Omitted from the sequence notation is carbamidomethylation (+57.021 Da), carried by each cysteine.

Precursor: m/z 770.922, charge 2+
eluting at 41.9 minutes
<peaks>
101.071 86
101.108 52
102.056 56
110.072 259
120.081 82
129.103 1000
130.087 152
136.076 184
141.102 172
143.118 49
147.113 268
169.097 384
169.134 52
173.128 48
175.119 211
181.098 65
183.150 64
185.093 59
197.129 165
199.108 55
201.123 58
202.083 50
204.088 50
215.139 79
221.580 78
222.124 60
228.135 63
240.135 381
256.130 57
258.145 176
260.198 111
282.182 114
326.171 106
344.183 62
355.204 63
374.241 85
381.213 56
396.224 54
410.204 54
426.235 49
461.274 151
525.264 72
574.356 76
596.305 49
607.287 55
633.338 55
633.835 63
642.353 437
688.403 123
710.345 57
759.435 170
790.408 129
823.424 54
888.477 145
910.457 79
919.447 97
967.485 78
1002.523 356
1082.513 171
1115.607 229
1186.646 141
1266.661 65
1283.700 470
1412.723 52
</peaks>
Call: KEPALNEANLSNLK (prob. 99%)
PTMs: none
Monoisotopic mass: 1539.8257 Da
Matched intensity: 68%
Backbone bonds with an ion: 12 of 13
Source protein: Proteasome activator complex subunit 1 (PSME1, Q06323)
Protein positions: 45-58
Taxon: Homo sapiens
What each peak is: 129.10 y1-H2O | 1283.70 y12 | 642.35 y12^2+ | 169.10 internal PA | 240.14 b2-H2O | 1002.52 y9 | 147.11 y1 | 1115.61 y10 | 258.15 b2 | 141.10 internal PA-CO | 759.44 y7 | 130.09 y1-NH3 | 461.27 y4 | 888.48 y8 | 1186.65 y11 | 688.40 y6 | 282.18 internal PAL | 260.20 y2 | 374.24 y3 | 967.49 b9 | 574.36 y5 | 525.26 internal PALNE | 1266.66 y12-NH3 | 633.84 y12-NH3^2+ | 228.14 internal LN | 201.12 internal LS | 102.06 immonium E | 396.22 internal PALN | 101.11 a1 | 202.08 internal SN | 426.24 b4 | 596.31 internal PALNEA | 173.13 internal LS-CO

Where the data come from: Organism: Homo sapiens. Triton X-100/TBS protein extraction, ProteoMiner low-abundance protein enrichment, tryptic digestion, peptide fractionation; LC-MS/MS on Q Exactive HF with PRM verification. Fragmentation: HCD.